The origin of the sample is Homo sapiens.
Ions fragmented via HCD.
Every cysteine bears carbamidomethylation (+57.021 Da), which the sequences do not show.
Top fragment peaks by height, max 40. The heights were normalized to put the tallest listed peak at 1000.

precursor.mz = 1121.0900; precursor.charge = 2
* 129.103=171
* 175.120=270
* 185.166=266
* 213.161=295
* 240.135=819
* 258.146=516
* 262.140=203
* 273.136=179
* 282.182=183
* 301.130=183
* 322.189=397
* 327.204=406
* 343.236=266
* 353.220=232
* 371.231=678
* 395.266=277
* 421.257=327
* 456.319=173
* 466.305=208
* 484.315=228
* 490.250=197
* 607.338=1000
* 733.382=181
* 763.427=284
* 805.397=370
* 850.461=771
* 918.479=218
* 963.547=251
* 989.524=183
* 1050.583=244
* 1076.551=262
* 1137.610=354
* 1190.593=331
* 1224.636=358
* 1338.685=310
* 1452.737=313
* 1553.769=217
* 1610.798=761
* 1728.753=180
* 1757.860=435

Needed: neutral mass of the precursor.
First m/z − 1.00728, then × 2: 2240.165 Da.

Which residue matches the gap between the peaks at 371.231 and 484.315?
The residue matching the gap of 113.084 is leucine or isoleucine (L/I), residue mass 113.084.

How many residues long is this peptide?
21 residues in total.

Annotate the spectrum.
175.120 is y1 +R; 322.189 is y2 +F; 421.257 is y3 +V; 607.338 is y4 +W; 763.427 is y6 +GV; 850.461 is y7 +S; 963.547 is y8 +I; 1050.583 is y9 +S; 1137.610 is y10 +S; 1224.636 is y11 +S; 1338.685 is y12 +N; 1452.737 is y13 +N; 1553.769 is y14 +T; 1610.798 is y15 +G; 1757.860 is y16 +F; 258.146 is b3 +ASV; 371.231 is b4 +I; 484.315 is b5 +L; 240.135 is b3-H2O; 353.220 is b4-H2O; 466.305 is b5-H2O; 343.236 is a4; 456.319 is a5; 185.166 is int VI-CO; 213.161 is int VI

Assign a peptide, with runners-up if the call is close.
  ASVILFGTNNSSSISGVWVFR - confident